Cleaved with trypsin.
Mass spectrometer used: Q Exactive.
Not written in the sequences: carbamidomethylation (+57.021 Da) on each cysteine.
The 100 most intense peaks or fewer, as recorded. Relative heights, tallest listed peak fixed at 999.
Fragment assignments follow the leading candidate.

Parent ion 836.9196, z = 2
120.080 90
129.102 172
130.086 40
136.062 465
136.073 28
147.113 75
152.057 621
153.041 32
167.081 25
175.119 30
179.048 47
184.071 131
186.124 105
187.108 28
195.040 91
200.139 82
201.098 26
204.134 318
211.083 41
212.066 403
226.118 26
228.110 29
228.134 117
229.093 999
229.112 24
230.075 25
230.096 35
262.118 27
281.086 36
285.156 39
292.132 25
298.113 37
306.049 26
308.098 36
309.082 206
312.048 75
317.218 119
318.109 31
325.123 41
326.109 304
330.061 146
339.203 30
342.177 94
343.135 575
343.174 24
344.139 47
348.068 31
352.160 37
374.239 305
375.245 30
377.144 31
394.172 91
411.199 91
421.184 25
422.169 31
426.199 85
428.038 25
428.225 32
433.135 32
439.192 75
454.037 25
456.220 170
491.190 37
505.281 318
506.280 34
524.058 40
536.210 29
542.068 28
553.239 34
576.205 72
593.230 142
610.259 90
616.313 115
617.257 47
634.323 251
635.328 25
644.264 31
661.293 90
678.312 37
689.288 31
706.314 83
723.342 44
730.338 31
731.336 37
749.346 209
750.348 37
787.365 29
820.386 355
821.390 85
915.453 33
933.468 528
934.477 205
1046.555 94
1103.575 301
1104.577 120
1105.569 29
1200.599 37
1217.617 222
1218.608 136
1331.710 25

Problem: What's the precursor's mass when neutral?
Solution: The value is 1671.825 Da, the product of (m/z − 1.00728) and 2.

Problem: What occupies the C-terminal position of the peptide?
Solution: Lysine (K)

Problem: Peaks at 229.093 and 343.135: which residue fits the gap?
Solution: They sit 114.042 apart, and that matches asparagine (N) (residue mass 114.043).

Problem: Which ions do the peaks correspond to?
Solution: 147.113 y1 | 204.134 y2 | 317.218 y3 | 374.239 y4 | 505.281 y5 | 634.323 y6 | 749.346 y7 | 820.386 y8 | 933.468 y9 | 1046.555 y10 | 1103.575 y11 | 1217.617 y12 | 229.093 b2 | 343.135 b3 | 456.220 b4 | 129.102 y1-H2O | 130.086 y1-NH3 | 186.124 y2-H2O | 187.108 y2-NH3 | 616.313 y6-H2O | 731.336 y7-H2O | 915.453 y9-H2O | 1200.599 y12-NH3 | 211.083 b2-H2O | 212.066 b2-NH3 | 325.123 b3-H2O | 326.109 b3-NH3 | 439.192 b4-NH3 | 553.239 b5-NH3 | 610.259 b6-NH3 | 723.342 b7-NH3 | 201.098 a2 | 428.225 a4 | 200.139 internal-NL-CO | 228.134 internal-NL | 285.156 internal-LNG | 318.109 internal-EMG | 342.177 internal-NNL | 433.135 internal-DEMG | 230.096 b2 isotope | 344.139 b3 isotope | 375.245 y4 isotope | 506.280 y5 isotope | 635.328 y6 isotope | 750.348 y7 isotope | 821.390 y8 isotope | 934.477 y9 isotope | 1104.577 y11 isotope

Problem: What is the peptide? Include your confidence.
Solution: NNNLNGILADEMGLGK
Assignment confidence: very high, 99%